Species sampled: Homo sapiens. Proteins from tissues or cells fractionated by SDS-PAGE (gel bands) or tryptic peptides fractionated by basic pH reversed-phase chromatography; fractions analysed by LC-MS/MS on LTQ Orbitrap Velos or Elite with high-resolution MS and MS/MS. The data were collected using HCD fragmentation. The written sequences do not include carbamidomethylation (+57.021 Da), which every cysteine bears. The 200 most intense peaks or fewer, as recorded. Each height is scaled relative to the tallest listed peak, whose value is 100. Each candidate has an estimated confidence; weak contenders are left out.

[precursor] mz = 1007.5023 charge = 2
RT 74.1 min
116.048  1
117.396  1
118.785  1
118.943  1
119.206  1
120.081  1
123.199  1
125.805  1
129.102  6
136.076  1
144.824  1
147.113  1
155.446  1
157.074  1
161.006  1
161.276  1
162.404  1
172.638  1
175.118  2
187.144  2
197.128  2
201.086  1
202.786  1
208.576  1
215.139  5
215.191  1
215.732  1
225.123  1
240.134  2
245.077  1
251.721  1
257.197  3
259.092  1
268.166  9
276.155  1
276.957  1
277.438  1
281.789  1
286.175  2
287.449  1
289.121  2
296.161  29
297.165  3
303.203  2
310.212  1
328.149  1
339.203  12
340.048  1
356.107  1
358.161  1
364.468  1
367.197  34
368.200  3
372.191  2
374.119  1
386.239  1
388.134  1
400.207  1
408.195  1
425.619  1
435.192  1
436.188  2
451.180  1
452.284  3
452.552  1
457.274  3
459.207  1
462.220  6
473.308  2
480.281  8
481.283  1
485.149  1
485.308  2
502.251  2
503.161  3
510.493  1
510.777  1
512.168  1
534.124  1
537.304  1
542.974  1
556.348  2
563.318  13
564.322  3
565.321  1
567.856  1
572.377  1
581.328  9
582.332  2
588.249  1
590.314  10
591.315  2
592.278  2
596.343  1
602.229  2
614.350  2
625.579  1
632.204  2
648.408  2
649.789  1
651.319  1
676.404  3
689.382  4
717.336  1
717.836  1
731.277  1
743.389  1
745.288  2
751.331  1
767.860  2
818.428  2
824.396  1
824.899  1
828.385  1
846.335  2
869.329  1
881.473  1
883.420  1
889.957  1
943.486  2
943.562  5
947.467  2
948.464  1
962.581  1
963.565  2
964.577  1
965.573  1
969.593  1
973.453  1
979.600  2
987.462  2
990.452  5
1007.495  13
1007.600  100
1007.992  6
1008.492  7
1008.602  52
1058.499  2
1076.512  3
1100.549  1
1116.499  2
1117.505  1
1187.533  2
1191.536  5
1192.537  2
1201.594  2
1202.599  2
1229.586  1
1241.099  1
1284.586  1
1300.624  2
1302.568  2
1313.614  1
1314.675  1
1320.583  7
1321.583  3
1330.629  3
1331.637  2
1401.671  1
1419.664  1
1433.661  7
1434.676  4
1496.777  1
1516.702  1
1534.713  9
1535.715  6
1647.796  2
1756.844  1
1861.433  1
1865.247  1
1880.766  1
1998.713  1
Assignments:
LT-CO internal	187.144
a2	197.128
EA internal	201.086
LT internal	215.139
b2	225.123
ED internal	245.077
KK internal	257.197
EE internal	259.092
a3	268.166
ALT internal	286.175
b3	296.161
b3 M+1	297.165
a4	339.203
EDE-H2O internal	356.107
LED internal	358.161
b4	367.197
b4 M+1	368.200
EDE internal	374.119
KKE internal	386.239
EEE internal	388.134
a5	452.284
KKEA internal	457.274
TLED internal	459.207
y4	462.220
b5	480.281
b5 M+1	481.283
EVKK internal	485.308
EDEE internal	503.161
b6-H2O	563.318
b6-H2O M+1	564.322
b6-H2O M+2	565.321
b6	581.328
b6 M+1	582.332
y5	590.314
y5 M+1	591.315
b7-H2O	676.404
y6	689.382
y12^2+	717.336
y12^2+ M+1	717.836
y13^2+	767.860
y7	818.428
y14^2+	824.396
y14^2+ M+1	824.899
y8	947.467
y8 M+1	948.464
prec^2+	1007.495
prec^2+ M+1	1007.992
prec^2+ M+2	1008.492
y9-H2O	1058.499
y9	1076.512
y10	1191.536
y10 M+1	1192.537
y11-H2O	1302.568
y11	1320.583
y11 M+1	1321.583
y12	1433.661
y12 M+1	1434.676
y13-H2O	1516.702
y13	1534.713
y13 M+1	1535.715
y14	1647.796
Best candidate: [-17.0265]-QLAALTLEDEEEVKKEAD
Chance of being right: 99%
Elemental formula: C86H140N20O35
Error: +5.5 ppm
Explained intensity: 49%
Protein match: 1-phosphatidylinositol 4,5-bisphosphate phosphodiesterase beta-1 (PLCB1, Q9NQ66)
Position in protein: 826-843